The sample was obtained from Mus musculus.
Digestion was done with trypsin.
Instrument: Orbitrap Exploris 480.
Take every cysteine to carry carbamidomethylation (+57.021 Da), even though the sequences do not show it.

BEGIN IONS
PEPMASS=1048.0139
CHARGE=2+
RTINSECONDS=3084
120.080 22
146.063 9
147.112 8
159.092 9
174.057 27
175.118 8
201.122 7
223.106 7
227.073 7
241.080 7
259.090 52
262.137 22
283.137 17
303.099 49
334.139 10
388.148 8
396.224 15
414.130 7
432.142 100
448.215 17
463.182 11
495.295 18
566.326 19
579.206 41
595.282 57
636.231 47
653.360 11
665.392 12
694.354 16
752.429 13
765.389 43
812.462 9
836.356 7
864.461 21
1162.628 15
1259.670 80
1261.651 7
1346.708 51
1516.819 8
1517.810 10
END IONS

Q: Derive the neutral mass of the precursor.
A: Using (m/z − 1.00728) × 2, the mass is 2094.013 Da.

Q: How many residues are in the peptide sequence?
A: It contains 18 residues.

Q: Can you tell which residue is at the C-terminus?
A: It is lysine (K).

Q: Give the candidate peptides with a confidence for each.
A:
1. [Acetyl]-MEEFGISPGQLVAVFWDK, firm, 99%

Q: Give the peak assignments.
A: 120.080 is F immonium, 146.063 is a1, 147.112 is y1, 159.092 is W immonium, 174.057 is b1, 201.122 is int IS, 241.080 is int EE-H2O, 259.090 is int EE, 262.137 is y2, 283.137 is int PGQ, 303.099 is b2, 334.139 is int EFG, 396.224 is int PGQL, 414.130 is b3-H2O, 432.142 is b3, 448.215 is y3, 463.182 is int EEFG, 566.326 is int PGQLVA, 579.206 is b4, 595.282 is y4, 636.231 is b5, 694.354 is y5, 765.389 is y6, 836.356 is b7, 864.461 is y7, 1162.628 is y10, 1259.670 is y11, 1346.708 is y12, 1516.819 is y14, 1517.810 is y14+i

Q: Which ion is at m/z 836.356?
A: m/z 836.356 corresponds to b7, i.e. the first 7 residues (MEEFGIS), charge 1+.

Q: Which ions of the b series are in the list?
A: b1, b2, b3, b4, b5 and b7.

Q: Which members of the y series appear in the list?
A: y1, y2, y3, y4, y5, y6, y7, y10, y11, y12 and y14.

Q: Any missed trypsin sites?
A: Count: 0.